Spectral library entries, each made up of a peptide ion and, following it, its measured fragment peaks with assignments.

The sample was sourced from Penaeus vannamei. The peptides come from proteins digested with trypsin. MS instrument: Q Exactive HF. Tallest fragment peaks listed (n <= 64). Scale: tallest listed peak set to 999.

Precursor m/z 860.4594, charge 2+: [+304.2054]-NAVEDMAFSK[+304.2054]
* 1415.713 377
* 1269.594 228 <b(9)>
* 1035.507 258 <b(7)>
* 1026.505 171
* 1007.502 153 <a(7)>
* 1002.515 115 <y(6)>
* 964.466 214 <b(6)>
* 927.431 406
* 925.970 126
* 887.496 158 <y(5)>
* 851.949 111 <precursor-NH3^2+>
* 833.427 512 <b(5)>
* 798.390 321
* 718.401 169 <b(4)>
* 685.418 168 <y(3)>
* 631.336 115
* 589.358 333 <b(3)>
* 564.209 667
* 547.183 130
* 538.346 238 <y(2)>
* 520.299 195
* 496.266 220
* 490.288 461 <b(2)>
* 462.294 157 <a(2)>
* 451.314 417 <y(1)>
* 440.275 760
* 420.238 179
* 419.251 609 <b(1)>
* 417.215 180
* 404.276 306
* 392.239 160
* 380.124 141
* 374.230 140
* 323.218 189
* 319.190 141
* 305.208 409
* 293.091 288
* 290.147 216
* 254.114 121
* 253.078 181
* 248.070 282
* 244.093 141
* 223.201 183
* 221.194 692
* 219.193 418
* 205.191 205
* 203.184 999
* 201.182 604
* 185.092 148
* 175.119 377
* 163.111 190
* 159.104 315
* 157.097 181
* 156.077 158
* 149.117 143
* 147.110 716
* 145.100 219
* 143.101 166
* 141.094 710
* 139.087 152
* 136.076 537
* 133.043 153
* 110.072 446
* 102.055 155 <immonium E>
Assignment confidence: 0.99

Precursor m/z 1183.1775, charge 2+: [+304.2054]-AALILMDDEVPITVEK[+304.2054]
* 2061.140 53
* 1692.913 80 <y(12)>
* 1579.805 79 <y(11)>
* 1448.788 56 <y(10)>
* 1375.746 253 <b(10)>
* 1333.743 64 <y(9)>
* 1276.677 263 <b(9)>
* 1218.745 54
* 1166.612 49
* 1147.632 163 <b(8)>
* 1089.696 59 <y(7)>
* 1032.609 134 <b(7)>
* 990.614 605 <y(6)>
* 925.477 54
* 924.461 48
* 917.579 121 <b(6)>
* 786.540 424 <b(5)>
* 780.478 203 <y(4)>
* 772.432 100
* 686.413 47
* 679.430 129 <y(3)>
* 673.454 740 <b(4)>
* 672.456 49
* 648.352 64
* 645.460 80 <a(4)>
* 580.361 288 <y(2)>
* 560.370 999 <b(3)>
* 559.366 53
* 532.375 168 <a(3)>
* 451.316 672 <y(1)>
* 447.285 752 <b(2)>
* 419.293 83 <a(2)>
* 418.293 73
* 404.278 126
* 376.247 736 <b(1)>
* 348.254 60 <a(1)>
* 344.165 49
* 312.192 72 <internal-PIT>
* 305.210 258
* 304.229 55
* 294.181 122 <internal-PIT-H2O>
* 253.079 190
* 232.141 54
* 223.201 60
* 221.195 77
* 219.193 485
* 211.144 64 <internal-PI>
* 205.190 77
* 203.184 121
* 201.182 639
* 183.149 87 <internal-PI-CO>
* 175.120 59
* 163.111 141
* 161.111 68
* 159.092 66
* 147.110 86
* 145.110 123
* 145.100 378
* 143.111 74
* 143.099 248
* 141.093 93
* 139.087 52
* 136.076 146
* 110.072 181
Assignment confidence: 0.99

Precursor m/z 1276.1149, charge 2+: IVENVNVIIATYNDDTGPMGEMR
* 1996.908 133 <y(18)>
* 1783.807 352 <y(16)>
* 1670.717 434 <y(15)>
* 1557.630 604 <y(14)>
* 1488.577 125
* 1486.591 384 <y(13)>
* 1385.541 244 <y(12)>
* 1277.732 999
* 1222.482 254 <y(11)>
* 993.411 495 <y(9)>
* 975.608 160
* 878.384 944 <y(8)>
* 777.339 274 <y(7)>
* 768.430 402 <b(7)>
* 751.398 272 <b(7)-NH3>
* 720.313 193 <y(6)>
* 692.453 167
* 669.357 320 <b(6)>
* 655.341 166
* 652.330 318 <b(6)-NH3>
* 635.301 137
* 624.335 169
* 607.310 124
* 556.263 289
* 555.313 432 <b(5)>
* 539.247 204
* 538.274 234
* 527.320 141 <a(5)>
* 510.291 197
* 492.215 132
* 491.270 139
* 456.245 467 <b(4)>
* 451.312 490
* 442.228 322 <internal-VENV>
* 439.204 126
* 427.227 203 <internal-NVNV>
* 426.268 144 <internal-VNVI>
* 414.235 123
* 343.161 614 <internal-VEN>
* 342.202 229 <b(3)>
* 328.160 177 <internal-NVN>
* 327.202 374 <internal-NVI>
* 325.149 176 <internal-VEN-H2O>
* 313.187 152 <internal-VNV>
* 306.159 435 <y(2)>
* 305.206 163
* 297.154 137
* 253.079 303
* 244.092 319 <internal-EN>
* 229.119 122 <internal-VE>
* 226.081 135 <internal-EN-H2O>
* 223.200 134
* 221.194 163
* 214.118 563 <internal-NV>
* 213.159 572 <b(2)>
* 205.190 132
* 203.183 176
* 201.182 144
* 186.124 244 <internal-NV-CO>
* 185.165 452 <a(2)>
* 175.119 314 <y(1)>
* 147.110 179
* 141.093 182
* 139.086 131
Assignment confidence: 0.99

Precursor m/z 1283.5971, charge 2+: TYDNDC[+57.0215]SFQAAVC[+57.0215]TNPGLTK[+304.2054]
* 1587.843 40
* 1563.837 35 <y(12)>
* 1435.784 104 <y(11)>
* 1364.748 155 <y(10)>
* 1293.715 154 <y(9)>
* 1202.433 28 <b(10)>
* 1194.646 296 <y(8)>
* 1177.624 32 <y(8)-NH3>
* 1034.614 124 <y(7)>
* 976.460 38
* 933.566 140 <y(6)>
* 821.247 28
* 819.523 999 <y(5)>
* 818.520 80
* 801.514 52 <y(5)-H2O>
* 752.220 36 <b(6)-NH3>
* 730.234 37
* 722.469 76 <y(4)>
* 721.238 26
* 715.385 27
* 665.449 89 <y(3)>
* 661.208 31
* 643.186 26
* 609.214 109 <b(5)>
* 601.339 138
* 592.189 60 <b(5)-NH3>
* 591.204 58 <b(5)-H2O>
* 583.327 67
* 574.172 34
* 552.365 378 <y(2)>
* 551.365 29
* 523.194 31 <internal-C[+57.0215]SFQ>
* 515.319 34
* 508.166 64 <internal-YDND>
* 505.130 29 <internal-DNDC[+57.0215]>
* 494.187 27 <b(4)>
* 492.153 28
* 477.145 25
* 451.316 410 <y(1)>
* 450.314 29
* 390.107 45 <internal-NDC[+57.0215]>
* 380.147 46 <b(3)>
* 376.128 31 <internal-C[+57.0215]TN>
* 362.132 41 <b(3)-H2O>
* 351.204 32
* 345.106 90 <internal-DND>
* 334.179 27
* 305.210 76 <tag ion>
* 276.134 34 <internal-FQ>
* 276.065 28 <internal-DC[+57.0215]>
* 265.118 68 <b(2)>
* 248.069 34 <internal-C[+57.0215]S>
* 237.123 150 <a(2)>
* 230.079 51 <internal-DN>
* 219.193 178
* 204.086 29
* 201.183 231
* 163.111 39
* 145.110 38
* 145.099 95
* 143.099 78
* 138.055 33
* 136.076 41 <immonium Y>
* 133.043 40 <immonium C(cam)>
Assignment confidence: 0.99